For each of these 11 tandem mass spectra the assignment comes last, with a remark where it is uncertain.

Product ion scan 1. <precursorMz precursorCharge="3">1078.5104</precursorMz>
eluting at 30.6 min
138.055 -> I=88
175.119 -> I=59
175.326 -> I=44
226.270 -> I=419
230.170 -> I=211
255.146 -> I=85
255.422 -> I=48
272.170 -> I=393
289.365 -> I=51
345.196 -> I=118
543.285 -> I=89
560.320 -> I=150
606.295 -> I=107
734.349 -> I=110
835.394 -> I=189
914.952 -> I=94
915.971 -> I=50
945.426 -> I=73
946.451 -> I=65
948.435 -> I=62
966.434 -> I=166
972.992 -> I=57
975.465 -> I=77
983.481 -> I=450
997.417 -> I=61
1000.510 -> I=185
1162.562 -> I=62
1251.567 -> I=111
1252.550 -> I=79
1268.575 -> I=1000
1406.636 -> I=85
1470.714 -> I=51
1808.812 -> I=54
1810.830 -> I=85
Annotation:
175.119,y1
272.170,y2
543.285,y5
945.426,y9
1268.575,y12
345.196,b1
606.295,b4
734.349,b5
835.394,b6
966.434,b7
1162.562,b9
1406.636,b11
983.481,b14^2
255.146,y2-NH3
1251.567,y12-NH3
1810.830,y15-NH3
948.435,b7-H2O
560.320,int. DK[+229.1629]S
230.170,whole tag
Proposed sequence: [+229.1629]-DSSSQTMPVEDK[+229.1629]SDPPEGSEEAAEPR
Confidence: good
Runners-up: none
Formula: C127[13C]8H215N33[15N]2O54S; Bond coverage: 12 of 25; Stretches of unproven order: P8-V9, E10-D11, K12-D14, P15-E17, G18-E21, A22-E24

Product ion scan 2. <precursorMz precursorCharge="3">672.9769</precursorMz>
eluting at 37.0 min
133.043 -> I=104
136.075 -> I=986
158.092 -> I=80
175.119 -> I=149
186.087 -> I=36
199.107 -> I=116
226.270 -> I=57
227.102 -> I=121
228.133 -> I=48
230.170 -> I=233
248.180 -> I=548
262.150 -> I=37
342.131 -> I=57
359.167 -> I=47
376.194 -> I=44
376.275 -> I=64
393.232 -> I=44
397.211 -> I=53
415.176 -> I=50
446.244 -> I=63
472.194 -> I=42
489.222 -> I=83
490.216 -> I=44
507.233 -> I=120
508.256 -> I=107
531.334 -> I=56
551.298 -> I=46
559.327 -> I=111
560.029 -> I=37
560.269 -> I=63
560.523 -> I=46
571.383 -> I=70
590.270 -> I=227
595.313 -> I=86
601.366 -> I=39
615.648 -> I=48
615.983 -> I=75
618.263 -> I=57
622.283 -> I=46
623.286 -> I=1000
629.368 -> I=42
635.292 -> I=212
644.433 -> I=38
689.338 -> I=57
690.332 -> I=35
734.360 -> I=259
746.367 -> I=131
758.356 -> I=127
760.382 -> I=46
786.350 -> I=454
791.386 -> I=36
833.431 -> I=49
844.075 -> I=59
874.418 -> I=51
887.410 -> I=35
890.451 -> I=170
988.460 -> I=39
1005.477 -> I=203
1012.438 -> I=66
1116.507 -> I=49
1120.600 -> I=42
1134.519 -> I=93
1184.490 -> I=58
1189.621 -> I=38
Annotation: none
Proposed sequence: no confident match

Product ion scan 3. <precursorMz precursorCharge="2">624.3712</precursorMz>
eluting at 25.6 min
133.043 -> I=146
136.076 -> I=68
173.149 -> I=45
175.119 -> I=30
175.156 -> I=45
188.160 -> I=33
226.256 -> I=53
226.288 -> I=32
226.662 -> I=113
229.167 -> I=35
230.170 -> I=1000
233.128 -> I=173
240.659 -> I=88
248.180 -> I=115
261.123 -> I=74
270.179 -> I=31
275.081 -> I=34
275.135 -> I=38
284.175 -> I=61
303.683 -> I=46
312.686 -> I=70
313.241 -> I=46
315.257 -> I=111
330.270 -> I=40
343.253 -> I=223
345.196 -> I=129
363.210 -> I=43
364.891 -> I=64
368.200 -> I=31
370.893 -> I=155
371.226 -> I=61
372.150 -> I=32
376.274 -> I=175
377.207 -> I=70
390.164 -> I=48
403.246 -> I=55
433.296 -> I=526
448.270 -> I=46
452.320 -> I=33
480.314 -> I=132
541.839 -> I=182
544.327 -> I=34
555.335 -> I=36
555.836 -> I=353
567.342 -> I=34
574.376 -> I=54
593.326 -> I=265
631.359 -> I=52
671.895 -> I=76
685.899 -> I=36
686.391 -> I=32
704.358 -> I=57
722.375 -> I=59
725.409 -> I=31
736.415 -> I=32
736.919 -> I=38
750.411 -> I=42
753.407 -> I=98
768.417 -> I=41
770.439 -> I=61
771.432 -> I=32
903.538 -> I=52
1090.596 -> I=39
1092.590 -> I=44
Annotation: none
Proposed sequence: no peptide assigned

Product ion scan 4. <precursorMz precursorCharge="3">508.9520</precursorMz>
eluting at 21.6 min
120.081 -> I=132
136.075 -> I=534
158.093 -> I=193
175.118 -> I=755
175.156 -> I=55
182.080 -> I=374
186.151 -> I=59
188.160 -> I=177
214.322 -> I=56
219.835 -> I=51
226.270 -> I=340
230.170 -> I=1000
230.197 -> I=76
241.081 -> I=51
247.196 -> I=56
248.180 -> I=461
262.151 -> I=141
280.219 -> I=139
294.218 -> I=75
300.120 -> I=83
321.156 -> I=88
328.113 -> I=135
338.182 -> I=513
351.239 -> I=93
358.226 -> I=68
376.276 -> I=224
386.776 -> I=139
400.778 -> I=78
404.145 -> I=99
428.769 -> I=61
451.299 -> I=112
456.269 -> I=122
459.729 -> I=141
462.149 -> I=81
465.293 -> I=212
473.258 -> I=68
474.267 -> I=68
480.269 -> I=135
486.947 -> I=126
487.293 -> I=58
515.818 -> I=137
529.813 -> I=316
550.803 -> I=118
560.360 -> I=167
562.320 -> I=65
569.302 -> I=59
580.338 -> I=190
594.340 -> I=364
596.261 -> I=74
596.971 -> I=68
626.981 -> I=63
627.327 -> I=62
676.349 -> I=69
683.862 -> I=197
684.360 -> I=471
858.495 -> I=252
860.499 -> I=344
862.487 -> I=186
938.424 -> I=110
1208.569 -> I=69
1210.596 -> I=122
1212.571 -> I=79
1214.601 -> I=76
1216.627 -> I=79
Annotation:
175.118,y1
338.182,y2
596.261,y4
938.424,y7
294.218,b1^2
351.239,b2^2
400.778,b3^2
465.293,b4^2
529.813,b5^2
594.340,b6^2
158.093,y1-NH3
321.156,y2-NH3
136.075,Imm-Y
230.170,whole tag
Proposed sequence: [+229.1629]-K[+229.1629]NVEEEYR
Confidence: good
Runners-up: none
Formula: C61[13C]8H111N15[15N]2O21; Bond coverage: 7 of 7; Stretches of unproven order: none

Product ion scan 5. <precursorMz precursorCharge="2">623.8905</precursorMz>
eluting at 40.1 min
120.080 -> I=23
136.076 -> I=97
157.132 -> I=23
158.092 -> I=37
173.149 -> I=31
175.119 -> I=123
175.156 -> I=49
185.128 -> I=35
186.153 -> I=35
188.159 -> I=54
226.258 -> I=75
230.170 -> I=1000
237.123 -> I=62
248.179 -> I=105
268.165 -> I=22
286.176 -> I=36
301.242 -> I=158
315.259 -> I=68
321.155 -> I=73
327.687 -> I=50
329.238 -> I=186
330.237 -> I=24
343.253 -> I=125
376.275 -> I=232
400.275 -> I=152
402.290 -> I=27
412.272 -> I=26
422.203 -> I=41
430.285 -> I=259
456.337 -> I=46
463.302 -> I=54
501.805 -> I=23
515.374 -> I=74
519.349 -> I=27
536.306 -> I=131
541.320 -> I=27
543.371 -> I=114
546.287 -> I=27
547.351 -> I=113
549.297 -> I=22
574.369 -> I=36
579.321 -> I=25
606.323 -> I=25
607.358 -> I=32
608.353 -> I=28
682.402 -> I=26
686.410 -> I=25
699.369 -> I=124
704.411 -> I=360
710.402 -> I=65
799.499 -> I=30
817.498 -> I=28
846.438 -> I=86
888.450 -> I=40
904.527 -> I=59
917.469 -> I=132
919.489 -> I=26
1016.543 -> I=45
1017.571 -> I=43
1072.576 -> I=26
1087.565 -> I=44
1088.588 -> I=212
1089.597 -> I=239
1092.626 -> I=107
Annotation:
376.275,y1
463.302,y2
607.358,y4
704.411,y5
817.498,y6
904.527,y7
343.253,b1
430.285,b2
543.371,b3
686.410,y5-H2O
412.272,b2-H2O
315.259,a1
402.290,a2
515.374,a3
268.165,int. LPG
230.170,whole tag
Proposed sequence: [+229.1629]-LSLPGSSK[+229.1629]
Confidence: good
Runners-up: none
Formula: C50[13C]8H101N11[15N]2O16; Bond coverage: 6 of 7; Stretches of unproven order: G5-S6

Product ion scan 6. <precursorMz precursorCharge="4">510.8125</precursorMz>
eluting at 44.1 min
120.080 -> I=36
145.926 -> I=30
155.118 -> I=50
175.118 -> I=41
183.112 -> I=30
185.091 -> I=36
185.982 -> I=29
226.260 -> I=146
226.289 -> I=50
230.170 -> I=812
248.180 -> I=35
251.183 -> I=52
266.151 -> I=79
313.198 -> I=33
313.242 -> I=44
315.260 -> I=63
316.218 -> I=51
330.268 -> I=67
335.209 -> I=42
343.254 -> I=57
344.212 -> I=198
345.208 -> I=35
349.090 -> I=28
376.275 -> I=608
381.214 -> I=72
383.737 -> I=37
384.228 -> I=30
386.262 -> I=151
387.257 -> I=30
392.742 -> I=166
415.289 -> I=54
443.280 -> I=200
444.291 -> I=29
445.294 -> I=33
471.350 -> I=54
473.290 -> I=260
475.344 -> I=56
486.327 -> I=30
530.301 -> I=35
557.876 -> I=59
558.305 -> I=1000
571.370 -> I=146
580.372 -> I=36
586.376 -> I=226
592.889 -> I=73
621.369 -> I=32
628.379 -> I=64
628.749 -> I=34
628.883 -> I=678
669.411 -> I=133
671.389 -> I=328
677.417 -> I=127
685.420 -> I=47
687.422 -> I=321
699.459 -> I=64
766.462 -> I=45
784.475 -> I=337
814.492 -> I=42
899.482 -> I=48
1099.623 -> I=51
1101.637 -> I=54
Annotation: none
Proposed sequence: no reliable match

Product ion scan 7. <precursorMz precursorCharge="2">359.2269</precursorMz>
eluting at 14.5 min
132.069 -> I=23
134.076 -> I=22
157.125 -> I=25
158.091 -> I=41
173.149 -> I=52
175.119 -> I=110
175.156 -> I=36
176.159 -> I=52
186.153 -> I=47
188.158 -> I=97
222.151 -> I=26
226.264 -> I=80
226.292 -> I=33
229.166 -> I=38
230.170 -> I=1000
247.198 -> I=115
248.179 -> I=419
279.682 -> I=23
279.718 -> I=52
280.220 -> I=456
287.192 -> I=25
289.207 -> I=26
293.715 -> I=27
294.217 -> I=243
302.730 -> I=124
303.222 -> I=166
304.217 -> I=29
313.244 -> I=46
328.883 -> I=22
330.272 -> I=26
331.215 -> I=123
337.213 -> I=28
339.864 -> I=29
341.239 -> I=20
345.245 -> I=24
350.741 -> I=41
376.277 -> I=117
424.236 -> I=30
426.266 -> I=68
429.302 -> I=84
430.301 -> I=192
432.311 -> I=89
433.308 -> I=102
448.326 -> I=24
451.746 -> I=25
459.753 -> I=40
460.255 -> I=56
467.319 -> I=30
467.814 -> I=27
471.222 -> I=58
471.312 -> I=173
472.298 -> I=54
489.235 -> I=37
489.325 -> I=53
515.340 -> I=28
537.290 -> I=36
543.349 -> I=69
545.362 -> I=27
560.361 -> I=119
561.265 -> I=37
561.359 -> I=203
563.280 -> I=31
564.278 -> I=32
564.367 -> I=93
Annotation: none
Proposed sequence: unidentified

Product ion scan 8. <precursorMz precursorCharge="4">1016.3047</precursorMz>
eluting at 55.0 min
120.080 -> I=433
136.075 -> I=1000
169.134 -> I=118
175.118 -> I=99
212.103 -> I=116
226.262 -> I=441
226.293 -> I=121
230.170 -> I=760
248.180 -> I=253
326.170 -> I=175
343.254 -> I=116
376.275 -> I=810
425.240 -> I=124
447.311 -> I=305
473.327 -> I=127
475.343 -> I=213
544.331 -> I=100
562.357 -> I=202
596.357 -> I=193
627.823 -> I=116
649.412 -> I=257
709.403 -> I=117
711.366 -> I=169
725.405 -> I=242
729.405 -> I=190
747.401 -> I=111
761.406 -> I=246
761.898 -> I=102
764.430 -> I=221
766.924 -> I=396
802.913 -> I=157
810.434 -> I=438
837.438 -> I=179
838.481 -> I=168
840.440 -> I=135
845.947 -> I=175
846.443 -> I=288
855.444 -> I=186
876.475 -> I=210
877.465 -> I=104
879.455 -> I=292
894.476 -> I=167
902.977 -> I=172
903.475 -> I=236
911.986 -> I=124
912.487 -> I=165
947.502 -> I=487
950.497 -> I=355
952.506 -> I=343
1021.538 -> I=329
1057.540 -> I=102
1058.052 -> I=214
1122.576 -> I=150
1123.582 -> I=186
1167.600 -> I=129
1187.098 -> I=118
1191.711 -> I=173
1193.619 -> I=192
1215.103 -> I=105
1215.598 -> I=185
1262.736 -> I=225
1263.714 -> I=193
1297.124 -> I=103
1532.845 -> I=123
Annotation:
376.275,y1
447.311,y2
725.405,y4
838.481,y5
1262.736,y9
343.254,b1
1191.711,b6
596.357,b6^2
709.403,b8^2
1532.845,b9
766.924,b9^2
810.434,b10^2
894.476,b12^2
544.331,y3-H2O
1057.540,b15-H2O^2
1058.052,b15-NH3^2
326.170,int. PVE
425.240,int. PVEV
120.080,Imm-F
136.075,Imm-Y
230.170,whole tag
Proposed sequence: [+229.1629]-IK[+229.1629]FETNPEDSPADQTLIVQSQPVEVIYDAK[+229.1629]
Confidence: good
Runners-up: none
Formula: C174[13C]12H296N39[15N]3O58; Bond coverage: 11 of 29; Stretches of unproven order: K2-N6, P7-E8, P11-A12, D13-Q21, P22-V25, Y27-D28

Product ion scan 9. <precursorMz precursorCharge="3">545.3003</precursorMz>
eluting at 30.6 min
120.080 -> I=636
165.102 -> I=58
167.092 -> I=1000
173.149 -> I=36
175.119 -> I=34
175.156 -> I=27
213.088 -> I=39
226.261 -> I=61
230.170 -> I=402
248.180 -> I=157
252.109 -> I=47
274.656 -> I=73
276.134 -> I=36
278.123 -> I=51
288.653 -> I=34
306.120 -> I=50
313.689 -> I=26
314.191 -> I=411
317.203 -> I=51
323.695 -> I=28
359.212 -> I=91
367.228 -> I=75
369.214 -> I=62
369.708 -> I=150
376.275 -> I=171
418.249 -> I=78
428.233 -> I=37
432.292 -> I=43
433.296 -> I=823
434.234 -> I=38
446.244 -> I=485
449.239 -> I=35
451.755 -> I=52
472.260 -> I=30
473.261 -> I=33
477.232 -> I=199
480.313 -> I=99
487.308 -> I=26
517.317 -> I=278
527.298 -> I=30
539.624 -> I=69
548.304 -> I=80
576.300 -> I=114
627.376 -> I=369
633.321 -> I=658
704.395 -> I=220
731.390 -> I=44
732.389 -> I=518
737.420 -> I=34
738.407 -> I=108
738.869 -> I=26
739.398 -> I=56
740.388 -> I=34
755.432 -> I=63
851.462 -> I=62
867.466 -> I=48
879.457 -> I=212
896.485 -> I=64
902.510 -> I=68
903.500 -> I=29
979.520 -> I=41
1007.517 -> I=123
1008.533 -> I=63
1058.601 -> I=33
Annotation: none
Proposed sequence: none found

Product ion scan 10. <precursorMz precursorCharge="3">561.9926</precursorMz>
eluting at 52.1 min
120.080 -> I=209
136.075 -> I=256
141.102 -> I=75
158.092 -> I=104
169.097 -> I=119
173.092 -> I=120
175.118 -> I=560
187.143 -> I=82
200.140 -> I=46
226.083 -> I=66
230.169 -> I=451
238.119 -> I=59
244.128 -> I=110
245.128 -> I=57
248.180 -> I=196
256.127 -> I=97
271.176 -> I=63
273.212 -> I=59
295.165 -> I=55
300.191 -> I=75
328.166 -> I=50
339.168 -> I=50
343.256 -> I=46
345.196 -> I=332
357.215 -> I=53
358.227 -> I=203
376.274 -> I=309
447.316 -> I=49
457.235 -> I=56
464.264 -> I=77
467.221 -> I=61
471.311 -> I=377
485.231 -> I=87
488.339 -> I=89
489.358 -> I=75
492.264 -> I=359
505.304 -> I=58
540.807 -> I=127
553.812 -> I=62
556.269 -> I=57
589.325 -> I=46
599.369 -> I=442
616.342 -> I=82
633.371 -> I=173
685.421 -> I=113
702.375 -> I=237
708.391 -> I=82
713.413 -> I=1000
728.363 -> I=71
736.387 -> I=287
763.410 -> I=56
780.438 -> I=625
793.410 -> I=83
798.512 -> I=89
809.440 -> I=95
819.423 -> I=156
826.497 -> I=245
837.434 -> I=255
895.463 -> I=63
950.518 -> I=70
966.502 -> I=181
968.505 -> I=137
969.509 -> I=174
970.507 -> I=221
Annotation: none
Proposed sequence: unknown

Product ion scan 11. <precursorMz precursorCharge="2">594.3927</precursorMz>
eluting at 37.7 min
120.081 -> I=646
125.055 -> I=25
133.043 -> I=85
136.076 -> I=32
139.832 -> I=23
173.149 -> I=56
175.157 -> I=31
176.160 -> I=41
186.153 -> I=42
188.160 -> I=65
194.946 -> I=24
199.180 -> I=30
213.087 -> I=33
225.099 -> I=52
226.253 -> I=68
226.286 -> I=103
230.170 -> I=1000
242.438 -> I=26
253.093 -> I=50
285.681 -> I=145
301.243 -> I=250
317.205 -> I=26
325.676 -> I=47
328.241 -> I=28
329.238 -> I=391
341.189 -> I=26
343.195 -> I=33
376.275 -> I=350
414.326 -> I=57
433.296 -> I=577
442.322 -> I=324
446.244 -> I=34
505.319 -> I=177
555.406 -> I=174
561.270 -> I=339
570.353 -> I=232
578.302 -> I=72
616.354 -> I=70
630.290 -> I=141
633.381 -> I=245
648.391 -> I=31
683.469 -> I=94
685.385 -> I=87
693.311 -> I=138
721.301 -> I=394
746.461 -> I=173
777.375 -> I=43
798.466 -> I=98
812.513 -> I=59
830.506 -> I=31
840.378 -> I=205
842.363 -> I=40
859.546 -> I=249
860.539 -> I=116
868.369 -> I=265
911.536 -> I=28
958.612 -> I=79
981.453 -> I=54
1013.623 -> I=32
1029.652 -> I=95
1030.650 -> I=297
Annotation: none
Proposed sequence: unidentified

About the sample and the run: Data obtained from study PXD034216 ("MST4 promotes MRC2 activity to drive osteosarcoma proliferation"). The specimen is from Homo sapiens. Experimental condition: strain: SaOS-2; material: osteosarcoma cells; tmt mix: MST4 overexpression and empty vector control, three replicates each. The proteins underwent trypsin digestion. The instrument was Orbitrap Fusion, and the fragmentation method was HCD.